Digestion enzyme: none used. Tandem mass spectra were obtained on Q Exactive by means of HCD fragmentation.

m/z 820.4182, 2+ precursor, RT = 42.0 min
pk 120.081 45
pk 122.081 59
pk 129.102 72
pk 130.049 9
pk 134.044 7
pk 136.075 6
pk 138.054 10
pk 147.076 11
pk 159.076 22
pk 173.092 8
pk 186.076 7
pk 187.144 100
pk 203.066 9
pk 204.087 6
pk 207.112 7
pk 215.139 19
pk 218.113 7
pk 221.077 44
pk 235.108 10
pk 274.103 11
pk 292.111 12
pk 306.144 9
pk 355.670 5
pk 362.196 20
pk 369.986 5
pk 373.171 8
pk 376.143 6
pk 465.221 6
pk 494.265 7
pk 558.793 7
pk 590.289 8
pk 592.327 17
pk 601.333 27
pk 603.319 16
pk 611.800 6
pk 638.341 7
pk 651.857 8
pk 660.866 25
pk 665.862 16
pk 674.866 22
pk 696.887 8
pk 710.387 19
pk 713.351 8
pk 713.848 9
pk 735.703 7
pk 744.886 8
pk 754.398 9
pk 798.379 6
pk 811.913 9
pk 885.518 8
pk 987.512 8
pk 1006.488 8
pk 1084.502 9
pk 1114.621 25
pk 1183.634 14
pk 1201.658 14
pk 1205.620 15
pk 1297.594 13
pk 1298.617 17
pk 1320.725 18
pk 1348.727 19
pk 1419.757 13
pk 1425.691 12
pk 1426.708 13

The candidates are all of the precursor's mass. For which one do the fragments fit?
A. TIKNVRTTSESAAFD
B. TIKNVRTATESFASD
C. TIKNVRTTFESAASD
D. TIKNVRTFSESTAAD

The answer is TIKNVRTATESFASD, option B. Matches (b and y ions) = 6 for A, 15 for B, 12 for C and 6 for D.

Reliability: 99%
Fragment ions: 187.144 a2 | 120.081 immonium F | 221.077 y2 | 601.333 b11^2 | 1114.621 b10 | 159.076 internal AS | 674.866 b12^2 | 215.139 b2 | 710.387 b13^2 | 1348.727 b12 | 1320.725 a12 | 592.327 b11-18^2 | 665.862 b12-18^2 | 1183.634 b11-18 | 1201.658 b11 | 1297.594 y12 | 1419.757 b13 | 1425.691 y13 | 292.111 y3 | 274.103 y3-18 | 235.108 internal SF | 811.913 precursor-17^2 | 713.848 y13^2 isotope | 1084.502 y10 | 306.144 internal SFA | 203.066 y2-18 | 173.092 internal TA | 713.351 y13^2 | 744.886 b14-18^2 | 207.112 internal SF-28 | 134.044 y1